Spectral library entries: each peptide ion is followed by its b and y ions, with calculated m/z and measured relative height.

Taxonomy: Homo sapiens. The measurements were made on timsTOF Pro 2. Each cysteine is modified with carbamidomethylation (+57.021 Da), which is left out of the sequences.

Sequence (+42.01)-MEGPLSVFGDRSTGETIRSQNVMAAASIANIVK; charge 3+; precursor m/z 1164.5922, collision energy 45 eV
359.27	65	y3
744.46	57	y7
756.36	58	b7
815.50	62	y8
886.54	84	y9
1153.05	100	b21^2
1231.58	19	b11
1268.10	52	b23^2
1374.66	79	b26^2
1419.66	37	b13

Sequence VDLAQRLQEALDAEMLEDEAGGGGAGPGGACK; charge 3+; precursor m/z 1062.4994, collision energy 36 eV
307.14	52	y2
378.18	64	y3
435.20	47	y4
492.22	37	y5
508.73	67	y13^2
527.28	77	b5
562.81	45	b10^2
573.25	50	y14^2
589.28	78	y6
619.35	45	b11^2
646.30	79	y7
676.86	80	b12^2
695.29	14	y16^2
712.38	38	b13^2
717.33	68	y8
751.83	65	y17^2
774.36	91	y9
776.90	61	b14^2
796.47	37	b7
817.35	42	y18^2
831.38	38	y10
842.42	43	b15^2
888.40	35	y11
898.96	50	b16^2
924.53	10	b8
945.42	100	y12
963.49	63	b17^2
974.90	4	y21^2
1016.46	30	y13
1053.57	29	b9
1066.96	66	y23^2
1085.52	61	b19^2
1121.04	72	b20^2
1131.49	46	y24^2
1145.50	49	y14
1149.55	48	b21^2
1178.06	42	b22^2
1206.57	47	b23^2
1260.53	39	y15
1270.60	56	b25^2
1299.11	40	b26^2
1376.15	31	b28^2
1389.57	27	y16
1423.75	4	b13
1440.18	29	b30^2
1502.65	5	y17
1520.19	30	b31^2
1552.80	14	b14
1683.84	34	b15

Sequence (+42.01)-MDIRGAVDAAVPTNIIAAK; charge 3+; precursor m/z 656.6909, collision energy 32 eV
289.19	25	y3
402.17	21	b3
402.27	28	y4
414.25	52	y8^2
450.72	30	b8^2
463.79	29	y9^2
486.23	18	b9^2
515.36	18	y5
521.75	27	b10^2
558.27	20	b4
571.29	19	b11^2
615.29	2	b5
629.40	16	y6
686.33	24	b6
727.36	14	b14^2
730.45	23	y7
783.95	16	y16^2
785.40	16	b7
827.50	100	y8
898.01	18	y18^2
900.42	34	b8
926.57	14	y9
971.46	24	b9
997.60	12	y10
1042.50	51	b10
1068.64	11	y11
1141.57	29	b11

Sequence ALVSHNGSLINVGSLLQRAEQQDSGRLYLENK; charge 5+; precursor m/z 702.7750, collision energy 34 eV
553.80	79	b11^2
597.81	13	y10^2
603.34	63	b12^2
622.33	45	b6
666.35	33	y5
679.35	49	b7
725.87	42	y12^2
766.38	56	b8
788.45	36	b16^2
852.48	34	b17^2
879.47	100	b9
903.96	64	y15^2
930.53	25	b18^2
992.55	28	y8
1024.53	73	y17^2
1081.07	13	y18^2
1106.60	30	b11
1124.59	52	y19^2
1153.10	52	y20^2

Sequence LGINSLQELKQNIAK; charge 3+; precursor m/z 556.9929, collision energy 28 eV
284.20	10	b3
331.23	9	y3
398.24	10	b4
407.76	5	y7^2
445.28	7	y4
472.28	11	y8^2
485.27	3	b5
536.31	7	y9^2
573.34	4	y5
592.85	6	y10^2
598.36	9	b6
636.37	33	y11^2
669.87	7	b12^2
693.39	50	y12^2
701.43	10	y6
726.41	8	b7
749.93	16	y13^2
778.44	100	y14^2
814.51	7	y7
855.46	4	b8
943.56	4	y8
1071.62	8	y9
1184.70	7	y10
1271.73	3	y11
1338.74	4	b12
1385.77	2	y12

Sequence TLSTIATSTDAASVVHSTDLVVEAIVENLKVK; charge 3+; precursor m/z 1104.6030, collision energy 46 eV
215.14	100	b2
246.18	85	y2
403.22	45	b4
516.30	18	b5
571.84	80	y10^2
587.34	46	b6
601.40	83	y5
621.38	45	y11^2
688.39	49	b7
727.45	51	y13^2
730.45	31	y6
775.42	45	b8
829.51	72	y7
876.47	44	b9
942.60	48	y8
947.54	48	y17^2
986.50	28	b20^2
991.49	51	b10
997.07	54	y18^2
1013.64	53	y9
1036.03	71	b21^2
1046.60	44	y19^2
1062.53	15	b11
1085.57	37	b22^2
1090.12	52	y20^2
1125.64	21	y21^2
1142.68	30	y10
1185.61	28	b24^2
1218.67	28	y23^2
1241.75	57	y11
1242.15	13	b25^2
1269.19	55	y24^2
1312.71	56	y25^2
1363.23	62	y26^2
1398.75	54	y27^2
1413.22	35	b28^2
1455.30	21	y28^2
1505.82	26	y29^2
1549.33	62	y30^2
1583.35	20	b31^2

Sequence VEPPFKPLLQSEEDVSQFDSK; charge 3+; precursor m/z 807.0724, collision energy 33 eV
229.12	45	b2
326.17	59	b3
423.22	60	b4
624.30	25	y5
635.78	7	y11^2
683.37	100	b12^2
699.80	72	y12^2
711.33	56	y6
925.43	57	y8
1096.05	65	y19^2
1183.51	68	y10
1270.54	33	y11
1398.60	27	y12

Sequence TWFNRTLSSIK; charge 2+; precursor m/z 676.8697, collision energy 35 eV
260.20	62	y2
705.35	50	b5
806.39	66	b6
918.54	38	y8
1006.51	31	b8
1065.61	39	y9
1093.54	100	b9

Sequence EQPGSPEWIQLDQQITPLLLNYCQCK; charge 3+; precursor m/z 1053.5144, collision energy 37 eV
435.20	82	y3
499.21	58	b5
595.23	37	y4
654.83	100	y10^2
705.35	76	y11^2
758.30	55	y5
872.34	42	y6
911.39	36	b8
985.42	42	y7
1098.51	28	y8
1152.53	63	b10
1308.64	40	y10
1330.66	74	y21^2
1374.18	54	y22^2
1451.22	67	y24^2

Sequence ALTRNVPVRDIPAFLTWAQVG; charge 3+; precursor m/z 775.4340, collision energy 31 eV
303.17	33	y3
374.20	32	y4
560.28	32	y5
618.36	29	b11^2
661.33	41	y6
702.41	51	b13^2
774.41	68	y7
775.94	64	b14^2
832.49	73	b15^2
883.01	100	b16^2
921.48	16	y8
976.05	48	b17^2
1011.57	62	b18^2
1075.60	65	b19^2
1089.57	26	y10

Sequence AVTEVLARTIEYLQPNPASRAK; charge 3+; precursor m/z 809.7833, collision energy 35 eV
315.19	51	y6^2
401.20	29	b4
420.74	93	y8^2
420.75	54	b8^2
461.28	28	y4
484.77	60	y9^2
500.27	42	b5
527.82	46	b10^2
541.31	60	y10^2
592.34	54	b11^2
613.36	43	b6
622.84	37	y11^2
629.37	37	y6
673.87	62	b12^2
684.39	16	b7
730.41	77	b13^2
743.42	26	y7
794.43	10	y14^2
794.44	51	b14^2
840.47	63	y8
840.49	54	b8
908.00	42	y16^2
941.54	100	b9
968.53	50	y9
984.03	28	b18^2
1014.07	27	y18^2
1054.63	28	b10
1078.59	40	y19^2
1081.61	23	y10
1105.60	44	b20^2
1129.12	29	y20^2
1141.12	22	b21^2
1183.67	57	b11
1346.73	36	b12
1459.82	28	b13
1587.85	40	y14
1587.87	27	b14